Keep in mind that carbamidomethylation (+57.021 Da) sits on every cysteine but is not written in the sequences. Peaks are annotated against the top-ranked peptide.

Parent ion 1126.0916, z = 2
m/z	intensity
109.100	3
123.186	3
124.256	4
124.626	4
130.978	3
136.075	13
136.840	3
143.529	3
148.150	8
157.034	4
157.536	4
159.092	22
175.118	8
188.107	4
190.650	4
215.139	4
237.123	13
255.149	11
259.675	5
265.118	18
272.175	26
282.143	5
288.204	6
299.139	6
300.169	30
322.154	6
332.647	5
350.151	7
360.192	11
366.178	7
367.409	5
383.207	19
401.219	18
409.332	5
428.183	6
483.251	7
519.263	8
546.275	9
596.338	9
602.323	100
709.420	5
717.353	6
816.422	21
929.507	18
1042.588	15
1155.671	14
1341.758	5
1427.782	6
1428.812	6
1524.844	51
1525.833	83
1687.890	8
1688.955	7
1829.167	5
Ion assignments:
602.323	y5
1524.844	y14
300.169	b2
272.175	a2
159.092	Imm-W
816.422	y7
383.207	b3-18
401.219	b3
265.118	TY internal
929.507	y8
1042.588	y9
1155.671	y10
237.123	TY-28 internal
136.075	Imm-Y
596.338	PSGQLL internal
546.275	b4-18
175.118	y1
1687.890	y15
288.204	y2
428.183	TYY internal
1427.782	y13
717.353	y6
215.139	LT internal
Best match: WLTYYPSGQLLIVDGQELR
Est. probability: 99%
Runners-up: none
Mods: none; Share of listed intensity explained: 64%; Bond coverage: 13 of 18; Measured neutral mass: 2250.169 Da

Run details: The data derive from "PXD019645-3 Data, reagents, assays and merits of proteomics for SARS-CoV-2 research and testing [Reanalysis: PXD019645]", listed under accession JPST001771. Recorded for this sample: material: cells. The proteins were cleaved with trypsin. Instrument: Orbitrap Fusion Lumos.